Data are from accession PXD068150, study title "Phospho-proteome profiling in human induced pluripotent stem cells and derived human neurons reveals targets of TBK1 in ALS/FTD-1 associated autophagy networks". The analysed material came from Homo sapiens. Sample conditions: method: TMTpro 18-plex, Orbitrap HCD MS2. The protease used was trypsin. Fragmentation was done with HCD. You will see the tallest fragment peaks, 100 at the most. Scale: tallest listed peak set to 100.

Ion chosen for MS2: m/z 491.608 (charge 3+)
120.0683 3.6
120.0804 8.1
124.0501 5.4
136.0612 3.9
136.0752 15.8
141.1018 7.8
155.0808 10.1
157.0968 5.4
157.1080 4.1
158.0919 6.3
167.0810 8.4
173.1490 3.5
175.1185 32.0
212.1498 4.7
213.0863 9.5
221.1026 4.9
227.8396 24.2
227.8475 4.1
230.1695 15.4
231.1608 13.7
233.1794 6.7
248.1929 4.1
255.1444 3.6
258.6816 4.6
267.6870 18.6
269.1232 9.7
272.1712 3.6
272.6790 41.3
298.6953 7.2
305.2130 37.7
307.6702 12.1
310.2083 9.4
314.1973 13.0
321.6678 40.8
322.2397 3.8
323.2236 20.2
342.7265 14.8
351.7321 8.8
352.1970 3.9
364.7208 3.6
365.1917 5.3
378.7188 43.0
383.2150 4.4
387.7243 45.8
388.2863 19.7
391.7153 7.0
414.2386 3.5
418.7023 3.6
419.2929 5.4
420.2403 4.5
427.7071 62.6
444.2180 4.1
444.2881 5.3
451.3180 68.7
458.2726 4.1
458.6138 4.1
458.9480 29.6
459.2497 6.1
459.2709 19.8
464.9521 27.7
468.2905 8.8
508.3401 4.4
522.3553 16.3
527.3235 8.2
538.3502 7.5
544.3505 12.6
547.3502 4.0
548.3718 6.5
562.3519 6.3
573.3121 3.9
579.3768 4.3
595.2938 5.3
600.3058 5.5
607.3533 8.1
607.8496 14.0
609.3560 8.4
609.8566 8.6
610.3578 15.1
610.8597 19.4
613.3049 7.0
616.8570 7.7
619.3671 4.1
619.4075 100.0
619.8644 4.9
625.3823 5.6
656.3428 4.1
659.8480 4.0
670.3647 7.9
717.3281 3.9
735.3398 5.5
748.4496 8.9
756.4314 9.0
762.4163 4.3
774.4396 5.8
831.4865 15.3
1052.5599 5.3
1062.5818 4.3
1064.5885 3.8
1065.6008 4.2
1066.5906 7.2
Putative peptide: (tmtpro)-RT(ph)PDPAK(tmtpro) 0.95
Molecular formula: C49[13C]14H108N13[15N]4O20P
Share of listed intensity explained: 41%
Backbone bonds with an ion: 5 of 6
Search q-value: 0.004
Order not shown by the fragments: P3-D4
Annotated peaks:
m/z 231.1608: b1^2
m/z 272.6790: b2-H3PO4^2
m/z 305.2130: cleaved tag
m/z 310.2083: y3^2
m/z 321.6678: b2^2
m/z 378.7188: b4-H3PO4^2
m/z 418.7023: b4-H2O^2
m/z 427.7071: b4^2
m/z 451.3180: y1
m/z 458.9480: p-H3PO4^3
m/z 522.3553: y2
m/z 544.3505: b2-H3PO4
m/z 619.4075: y3
m/z 756.4314: b4-H3PO4
m/z 831.4865: y5